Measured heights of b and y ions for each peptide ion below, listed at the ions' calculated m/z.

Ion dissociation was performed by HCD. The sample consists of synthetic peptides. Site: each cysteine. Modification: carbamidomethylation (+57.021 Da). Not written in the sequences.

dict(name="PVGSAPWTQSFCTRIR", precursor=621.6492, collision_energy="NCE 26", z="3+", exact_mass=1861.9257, mzs=np.array([197.128,254.150,341.182,412.219,726.364,761.883,805.399,833.910,883.444]), intensities=np.array([10.0,2.0,2.0,2.0,23.0,7.0,6.0,100.0,26.0]), ann=["b2","b3","b4","b5","y11(2+)","y12(2+)","y13(2+)","y14(2+)","y15(2+)"])

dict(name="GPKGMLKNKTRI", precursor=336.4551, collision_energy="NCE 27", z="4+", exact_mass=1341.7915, mzs=np.array([132.102,155.081,170.603,195.129,236.123,259.176,283.176,288.203,291.527,316.198,340.198,354.215,356.712,380.245,389.251,396.913,404.573,413.734,429.264,436.787,471.238,477.781,502.308,517.346,530.818,584.323,594.866,631.389,712.417,759.484]), intensities=np.array([2.4,12.0,1.2,4.8,2.4,4.8,9.6,22.9,9.6,19.3,20.5,6.0,2.4,100.0,60.3,31.3,4.8,6.0,42.2,86.8,44.6,7.2,8.4,26.5,45.8,10.8,21.7,71.1,2.4,10.8]), ann=["y1","b2","b4(2+)","y3(2+)","b5(2+)","y4(2+)","b3","y2","y7(3+)","y5(2+)","b4","y9(3+)","b7(2+)","y6(2+)","y3","y10(3+)","b11(3+)","b8(2+)","y11(3+)","y7(2+)","b5","b9(2+)","y8(2+)","y4","y9(2+)","b6","y10(2+)","y5","b7","y6"])

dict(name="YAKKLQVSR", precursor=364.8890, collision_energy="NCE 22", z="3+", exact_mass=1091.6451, mzs=np.array([235.108,262.151,361.219,365.732,429.780,465.298,489.278,602.362,730.457]), intensities=np.array([14.8,7.4,14.8,22.2,81.5,100.0,7.4,14.8,11.1]), ann=["b2","y2","y3","y6(2+)","y7(2+)","y8(2+)","y4","y5","y6"])

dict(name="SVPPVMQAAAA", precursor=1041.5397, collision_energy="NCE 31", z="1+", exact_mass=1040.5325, mzs=np.array([284.160,381.213,611.322,739.381,758.387,810.418,855.439,881.455,952.492]), intensities=np.array([2.0,2.0,2.0,3.0,3.0,5.0,100.0,2.0,2.0]), ann=["b3","b4","b6","b7","y8","b8","y9","b9","b10"])

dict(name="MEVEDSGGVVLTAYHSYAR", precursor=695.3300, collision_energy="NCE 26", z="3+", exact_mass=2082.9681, mzs=np.array([175.119,246.156,261.090,317.159,360.159,409.219,484.733,489.201,496.251,541.275,590.809,604.228,633.310,640.343,668.854,697.365,740.881,796.374,798.394,862.916,867.411,912.450,968.458,976.971,1003.440,1081.542,1180.611,1279.679,1336.701,1393.722]), intensities=np.array([2.0,1.0,100.0,1.0,23.0,2.0,5.0,6.0,8.0,7.0,12.0,3.0,11.0,3.0,7.0,22.0,28.0,12.0,51.0,66.0,12.0,74.0,26.0,14.0,1.0,21.0,15.0,1.0,1.0,1.0]), ann=["y1","y2","b2","y5(2+)","b3","y3","y8(2+)","b4","y4","y9(2+)","y10(2+)","b5","y5","y11(2+)","y12(2+)","y13(2+)","y14(2+)","y6","y15(2+)","y16(2+)","y7","y17(2+)","y8","y18(2+)","b10","y9","y10","y11","y12","y13"])

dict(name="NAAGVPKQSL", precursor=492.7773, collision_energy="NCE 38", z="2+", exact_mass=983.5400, mzs=np.array([132.102,186.087,219.134,257.124,286.674,314.146,336.208,347.193,475.287,572.340,671.409,728.430,766.421,799.467]), intensities=np.array([12.0,52.0,6.0,20.0,3.0,17.0,9.0,18.0,15.0,100.0,4.0,4.0,1.0,5.0]), ann=["y1","b2","y2","b3","y5(2+)","b4","y6(2+)","y3","y4","y5","y6","y7","b8","y8"])

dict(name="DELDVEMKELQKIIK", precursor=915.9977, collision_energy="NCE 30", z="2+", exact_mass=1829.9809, mzs=np.array([147.113,245.077,260.197,358.161,373.281,473.188,501.376,565.852,572.256,629.434,630.373,679.907,701.299,729.861,737.421,742.519,786.403,793.963,832.339,842.945,858.484,871.561,999.656,1089.477,1130.697,1202.561,1259.739,1330.620,1358.808,1458.714,1473.834]), intensities=np.array([31.5,100.0,61.1,35.2,35.2,61.1,22.2,7.4,35.2,11.1,11.1,55.6,33.3,5.6,31.5,14.8,66.7,48.1,9.3,37.0,37.0,37.0,29.6,18.5,42.6,13.0,35.2,16.7,11.1,5.6,5.6]), ann=["y1","b2","y2","b3","y3","b4","y4","y9(2+)","b5","y5","y10(2+)","y11(2+)","b6","b12(2+)","y12(2+)","y6","b13(2+)","y13(2+)","b7","b14(2+)","y14(2+)","y7","y8","b9","y9","b10","y10","b11","y11","b12","y12"])

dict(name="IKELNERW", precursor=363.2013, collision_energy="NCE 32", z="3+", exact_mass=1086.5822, mzs=np.array([205.097,242.186,361.198,371.229,487.756,490.241,604.284,717.368,846.410]), intensities=np.array([17.0,9.0,48.0,40.0,24.0,91.0,54.0,82.0,100.0]), ann=["y1","b2","y2","b3","y7(2+)","y3","y4","y5","y6"])

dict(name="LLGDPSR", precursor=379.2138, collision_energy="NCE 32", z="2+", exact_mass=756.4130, mzs=np.array([175.119,227.175,359.204,474.231,531.252,644.336]), intensities=np.array([14.0,5.0,100.0,1.0,32.0,14.0]), ann=["y1","b2","y3","y4","y5","y6"])

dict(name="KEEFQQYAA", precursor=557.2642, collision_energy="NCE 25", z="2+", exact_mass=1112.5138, mzs=np.array([161.092,258.145,324.155,331.661,387.187,395.690,452.214,477.222,512.740,534.256,580.273,662.314,727.341,790.373,953.436,1024.473]), intensities=np.array([39.0,2.0,11.0,11.0,12.0,45.0,6.0,38.0,16.0,9.0,3.0,22.0,1.0,100.0,70.0,12.0]), ann=["y2","b2","y3","b5(2+)","b3","b6(2+)","y4","b7(2+)","b8(2+)","b4","y5","b5","y6","b6","b7","b8"])

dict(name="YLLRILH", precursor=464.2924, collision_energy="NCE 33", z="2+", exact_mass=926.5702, mzs=np.array([156.077,269.161,273.674,277.155,326.219,330.216,382.245,382.761,390.239,538.346,546.340,651.430,659.424,764.514,772.508]), intensities=np.array([100.0,9.0,3.0,12.0,4.0,1.0,2.0,13.0,2.0,11.0,27.0,75.0,23.0,36.0,46.0]), ann=["y1","y2","b4(2+)","b2","y5(2+)","b5(2+)","y3","y6(2+)","b3","y4","b4","y5","b5","y6","b6"])

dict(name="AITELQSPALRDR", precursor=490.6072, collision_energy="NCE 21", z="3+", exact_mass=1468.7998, mzs=np.array([185.128,286.176,407.730,415.219,471.759,528.303,592.823,643.347]), intensities=np.array([10.0,2.0,3.0,1.0,8.0,14.0,12.0,100.0]), ann=["b2","b3","y7(2+)","b4","y8(2+)","b5","y10(2+)","y11(2+)"])

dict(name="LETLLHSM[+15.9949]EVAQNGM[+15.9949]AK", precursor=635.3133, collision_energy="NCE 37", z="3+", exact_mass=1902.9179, mzs=np.array([147.113,218.150,243.134,332.658,344.182,365.185,422.207,457.266,471.242,535.763,536.250,570.350,585.297,664.308,667.795,707.409,724.337,735.345,780.879,794.441,831.403,834.414,895.924,941.476,963.456,1070.519,1110.492,1169.587,1197.524,1334.583]), intensities=np.array([19.0,31.0,100.0,1.0,27.0,10.0,28.0,4.0,2.0,4.0,41.0,2.0,1.0,19.0,21.0,6.0,6.0,51.0,3.0,5.0,8.0,11.0,2.0,5.0,9.0,28.0,5.0,2.0,10.0,3.0]), ann=["y1","y2","b2","y6(2+)","b3","y3","y4","b4","b8(2+)","b9(2+)","y5","b5","b10(2+)","y6","y12(2+)","b6","y13(2+)","y7","y14(2+)","b7","y15(2+)","y8","y16(2+)","b8","y9","b9","y10","b10","y11","y12"])